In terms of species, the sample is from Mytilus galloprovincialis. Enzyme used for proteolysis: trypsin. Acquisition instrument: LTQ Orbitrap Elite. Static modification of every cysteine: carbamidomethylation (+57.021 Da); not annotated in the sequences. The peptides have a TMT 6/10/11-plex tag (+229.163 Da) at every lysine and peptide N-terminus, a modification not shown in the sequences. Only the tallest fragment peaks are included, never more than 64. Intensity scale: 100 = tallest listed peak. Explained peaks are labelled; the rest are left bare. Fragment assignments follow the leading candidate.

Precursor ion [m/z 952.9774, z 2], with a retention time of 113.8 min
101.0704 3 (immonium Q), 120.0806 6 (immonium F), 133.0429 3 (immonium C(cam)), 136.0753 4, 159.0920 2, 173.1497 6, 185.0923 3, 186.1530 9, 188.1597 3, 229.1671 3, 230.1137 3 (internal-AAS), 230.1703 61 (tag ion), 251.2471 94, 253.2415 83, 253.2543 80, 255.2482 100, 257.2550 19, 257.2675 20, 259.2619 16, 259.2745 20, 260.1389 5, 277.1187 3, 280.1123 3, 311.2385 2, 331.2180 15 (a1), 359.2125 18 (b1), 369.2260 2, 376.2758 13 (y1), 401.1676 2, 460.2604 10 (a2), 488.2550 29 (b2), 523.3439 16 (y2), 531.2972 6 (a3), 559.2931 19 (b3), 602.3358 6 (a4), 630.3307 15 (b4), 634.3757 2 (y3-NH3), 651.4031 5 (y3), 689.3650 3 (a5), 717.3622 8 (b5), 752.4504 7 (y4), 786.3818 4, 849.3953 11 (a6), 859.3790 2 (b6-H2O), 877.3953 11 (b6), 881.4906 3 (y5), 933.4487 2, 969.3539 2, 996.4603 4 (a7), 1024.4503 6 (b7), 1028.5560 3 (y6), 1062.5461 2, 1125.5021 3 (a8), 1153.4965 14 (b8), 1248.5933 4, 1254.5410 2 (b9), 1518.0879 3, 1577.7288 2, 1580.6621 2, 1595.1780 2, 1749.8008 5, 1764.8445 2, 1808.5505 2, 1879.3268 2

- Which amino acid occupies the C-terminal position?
  Lysine (K).

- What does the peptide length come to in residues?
  12 residues in total.

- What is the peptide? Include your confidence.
  EEAASCFETQFK [99%]

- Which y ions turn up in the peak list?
  y1, y2, y3, y4, y5 and y6.

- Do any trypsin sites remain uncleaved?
  Count: 0.

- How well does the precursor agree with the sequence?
  Referenced to the computed m/z of 952.9769, the error is +0.6 ppm.

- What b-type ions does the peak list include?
  b1, b2, b3, b4, b5, b6, b7, b8 and b9.